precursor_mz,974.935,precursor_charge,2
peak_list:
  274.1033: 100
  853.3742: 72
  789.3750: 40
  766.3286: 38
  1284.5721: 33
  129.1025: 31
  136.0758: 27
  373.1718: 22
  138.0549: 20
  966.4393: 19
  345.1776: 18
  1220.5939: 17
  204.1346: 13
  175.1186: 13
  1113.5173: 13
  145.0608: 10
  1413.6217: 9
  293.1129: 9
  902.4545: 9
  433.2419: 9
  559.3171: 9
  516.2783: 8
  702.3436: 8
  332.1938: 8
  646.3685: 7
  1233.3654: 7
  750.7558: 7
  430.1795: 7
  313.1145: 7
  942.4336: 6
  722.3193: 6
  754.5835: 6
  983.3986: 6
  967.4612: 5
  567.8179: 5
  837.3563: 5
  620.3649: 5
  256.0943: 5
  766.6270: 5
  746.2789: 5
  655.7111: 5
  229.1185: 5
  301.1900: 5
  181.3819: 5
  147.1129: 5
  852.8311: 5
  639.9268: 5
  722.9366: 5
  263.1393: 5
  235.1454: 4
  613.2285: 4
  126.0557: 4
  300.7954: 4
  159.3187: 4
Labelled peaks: 147.1129 -> y1 +K, 204.1346 -> y2 +G, 332.1938 -> y4 +GA, 433.2419 -> y5 +T, 766.3286 -> y8 +GEM[Oxidation], 853.3742 -> y9 +S, 966.4393 -> y10 +I, 1113.5173 -> y11 +F, 1284.5721 -> y13 +GN, 1413.6217 -> y14 +E, 145.0608 -> b2 +SG, 274.1033 -> b3 +E, 373.1718 -> b4 +V, 983.3986 -> b9, 129.1025 -> y1-H2O, 516.2783 -> y6-CH4SO, 702.3436 -> y8-CH4SO, 789.3750 -> y9-CH4SO, 902.4545 -> y10-CH4SO, 1220.5939 -> y13-CH4SO, 256.0943 -> b3-H2O, 345.1776 -> a4, 229.1185 -> int EV, 235.1454 -> int VY-CO, 263.1393 -> int VY, 293.1129 -> int YE, 136.0758 -> immonium Y
Best candidate: SGEVYEGNFISGEM[Oxidation]TGAGK
Estimated confidence: 0.99
Modified residues: oxidation on M14
Matched intensity: 76%
Backbone bonds with an ion: 13 of 18
Neutral mass: 1947.855 Da

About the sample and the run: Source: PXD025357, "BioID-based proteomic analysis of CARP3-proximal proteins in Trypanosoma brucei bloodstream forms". Sample: Trypanosoma brucei. Recorded for this sample: material: cells; time: bloodstream form. Protein digestion was performed with trypsin. Source instrument: Q Exactive. Fragment m/z values are singly charged equivalents where a charge could be assigned, and as recorded otherwise.